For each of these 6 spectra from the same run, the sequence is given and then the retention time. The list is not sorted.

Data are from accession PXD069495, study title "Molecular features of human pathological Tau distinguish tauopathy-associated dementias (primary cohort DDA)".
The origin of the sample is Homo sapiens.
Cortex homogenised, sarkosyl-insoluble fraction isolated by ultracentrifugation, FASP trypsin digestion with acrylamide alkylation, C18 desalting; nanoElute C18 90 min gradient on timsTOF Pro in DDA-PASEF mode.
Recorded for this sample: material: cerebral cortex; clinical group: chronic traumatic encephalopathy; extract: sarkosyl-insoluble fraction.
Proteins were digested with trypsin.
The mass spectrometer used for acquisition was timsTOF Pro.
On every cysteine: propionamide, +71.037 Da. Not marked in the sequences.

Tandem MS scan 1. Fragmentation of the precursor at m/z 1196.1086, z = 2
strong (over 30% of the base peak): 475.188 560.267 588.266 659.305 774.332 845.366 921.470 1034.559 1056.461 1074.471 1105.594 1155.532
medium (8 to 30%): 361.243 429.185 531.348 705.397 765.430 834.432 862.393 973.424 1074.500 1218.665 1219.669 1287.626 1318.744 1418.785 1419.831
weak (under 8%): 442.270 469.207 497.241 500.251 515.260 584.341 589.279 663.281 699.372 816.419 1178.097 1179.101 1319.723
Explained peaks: 1155.532 b11-H2O, 921.470 y8, 475.188 b4, 588.266 b5, 659.305 b6, 1105.594 y10, 845.366 b8, 1074.471 b10, 1034.559 y9, 560.267 a5, 774.332 b7, 1056.461 b10-H2O, 705.397 y6, 531.348 y5, 834.432 y7, 1418.785 y13, 973.424 b9, 1218.665 y11, 361.243 y3, 816.419 y7-H2O
Call: [Gln->pyro-Glu]-QTFDLADAQTVLALSECAVTLK
Conf.: secure, 99%
Retention time: 102.9 min

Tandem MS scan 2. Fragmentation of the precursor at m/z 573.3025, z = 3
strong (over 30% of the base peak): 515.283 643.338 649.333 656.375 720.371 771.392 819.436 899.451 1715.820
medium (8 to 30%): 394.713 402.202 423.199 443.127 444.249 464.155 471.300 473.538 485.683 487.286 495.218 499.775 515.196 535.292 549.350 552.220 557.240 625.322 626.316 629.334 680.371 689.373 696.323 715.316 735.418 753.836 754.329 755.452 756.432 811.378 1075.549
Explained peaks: 720.371 y6, 819.436 y7, 515.283 b5, 771.392 b7, 643.338 b6, 656.375 y6-CH4SO, 899.451 b8, 649.333 y5, 402.202 b4, 626.316 b6-NH3, 1075.549 y9, 487.286 a5, 499.775 b9^2+, 535.292 y4, 625.322 b6-H2O
Call: KDSAIQQQVANLQM[Oxidation]K
Conf.: secure, 99%
Retention time: 34.2 min

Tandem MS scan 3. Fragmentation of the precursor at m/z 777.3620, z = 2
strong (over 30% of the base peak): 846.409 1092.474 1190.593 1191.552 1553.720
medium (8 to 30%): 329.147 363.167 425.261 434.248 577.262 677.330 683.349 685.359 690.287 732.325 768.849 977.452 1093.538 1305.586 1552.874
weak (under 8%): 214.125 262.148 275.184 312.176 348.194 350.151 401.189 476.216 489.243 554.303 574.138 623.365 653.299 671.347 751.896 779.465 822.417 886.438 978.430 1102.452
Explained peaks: 1092.474 y8, 846.409 y6, 1191.552 y9, 1305.586 y10, 977.452 y7, 683.349 y5, 363.167 b3, 577.262 b5, 425.261 y3, 768.849 prec-NH3^2+, 329.147 internal NVD, 476.216 internal FNVD, 312.176 y2, 554.303 y4, 653.299 y10^2+
Call: TFNVDMYEEIHR
Conf.: secure, 99%
Retention time: 54.9 min

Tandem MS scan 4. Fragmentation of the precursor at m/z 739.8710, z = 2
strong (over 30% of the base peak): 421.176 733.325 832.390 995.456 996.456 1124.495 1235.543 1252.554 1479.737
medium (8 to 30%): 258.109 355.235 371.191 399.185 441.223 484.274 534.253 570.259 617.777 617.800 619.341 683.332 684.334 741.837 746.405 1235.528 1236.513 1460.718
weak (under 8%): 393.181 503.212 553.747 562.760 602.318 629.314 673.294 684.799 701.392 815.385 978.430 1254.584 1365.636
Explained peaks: 1252.554 y9, 733.325 y5, 832.390 y6, 1124.495 y8, 996.456 y7 isotope, 995.456 y7, 570.259 y4, 355.235 b3, 441.223 y3, 617.777 y9-H2O^2+, 746.405 b6, 484.274 b4, 683.332 y10^2+, 371.191 internal LQE, 1235.528 y9-NH3, 534.253 internal LQEY, 258.109 internal QE, 562.760 y8^2+, 553.747 y8-H2O^2+, 978.430 y7-NH3, 1365.636 y10
Call: LLQEYVYEHER
Conf.: secure, 99%
Retention time: 38.5 min

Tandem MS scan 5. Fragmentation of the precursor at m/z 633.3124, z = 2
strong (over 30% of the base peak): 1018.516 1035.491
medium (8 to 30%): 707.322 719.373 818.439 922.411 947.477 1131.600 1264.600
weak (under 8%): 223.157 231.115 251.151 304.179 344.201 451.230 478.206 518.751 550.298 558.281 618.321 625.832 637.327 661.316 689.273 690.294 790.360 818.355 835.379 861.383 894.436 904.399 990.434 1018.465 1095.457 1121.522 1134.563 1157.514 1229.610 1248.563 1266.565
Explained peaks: 1035.491 y9, 922.411 y8, 707.322 y6, 835.379 y7, 818.355 y7-NH3, 231.115 b2, 904.399 y8-H2O, 690.294 y6-NH3, 1018.465 y9-NH3, 1134.563 y10, 344.201 b3
Call: MVLSQQTEDSK
Conf.: secure, 99%
Retention time: 20.0 min

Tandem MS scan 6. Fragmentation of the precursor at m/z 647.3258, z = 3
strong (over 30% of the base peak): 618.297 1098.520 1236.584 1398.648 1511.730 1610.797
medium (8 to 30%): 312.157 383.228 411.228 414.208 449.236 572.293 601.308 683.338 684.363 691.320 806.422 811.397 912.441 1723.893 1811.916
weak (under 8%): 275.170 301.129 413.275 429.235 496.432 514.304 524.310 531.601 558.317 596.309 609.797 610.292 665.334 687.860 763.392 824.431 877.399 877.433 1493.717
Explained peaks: 1511.730 y12, 1610.797 y13, 1098.520 y9, 1398.648 y11, 618.297 y10^2+, 1723.893 y14, 683.338 y6, 912.441 y8, 811.397 y7, 691.320 y11-NH3^2+, 449.236 y4, 312.157 b3-H2O, 411.228 b4-H2O, 1493.717 y12-H2O, 413.275 internal SLVL, 275.170 y2, 301.129 internal YH, 824.431 b7-H2O, 524.310 b5-H2O, 429.235 b4, 596.309 y5, 665.334 y6-H2O
Call: ESLVLYHWTQSFSSQK
Conf.: secure, 99%
Retention time: 67.7 min